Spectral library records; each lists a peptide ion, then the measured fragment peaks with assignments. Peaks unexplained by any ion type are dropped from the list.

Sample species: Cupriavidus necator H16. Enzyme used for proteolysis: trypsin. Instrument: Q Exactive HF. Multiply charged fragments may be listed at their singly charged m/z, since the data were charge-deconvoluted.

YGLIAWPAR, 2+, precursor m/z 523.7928
-----
136.076|999 "imm Y"
141.102|61 "int(PA-28)"
159.092|97 "imm W"
169.097|88 "int(PA)"
175.120|329 "y1"
193.097|193 "a2"
221.092|628 "b2"
258.122|69 "int(AW)"
326.182|263 "y3-17"
334.177|287 "b3"
343.211|310 "y3"
529.287|223 "y4"
600.325|892 "y5"
713.411|449 "y6"
883.519|155 "y8"
-----
ID confidence: 99%

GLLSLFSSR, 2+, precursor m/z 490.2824
-----
120.081|182 "imm F"
143.118|999 "a2"
158.093|116 "y1-17"
171.113|334 "b2"
173.128|156 "int(LS-28)"
175.120|176 "y1"
201.124|170 "int(LS)"
284.197|106 "b3"
496.254|276 "y4"
609.333|194 "y5"
696.368|464 "y6"
809.456|286 "y7"
-----
ID confidence: 99%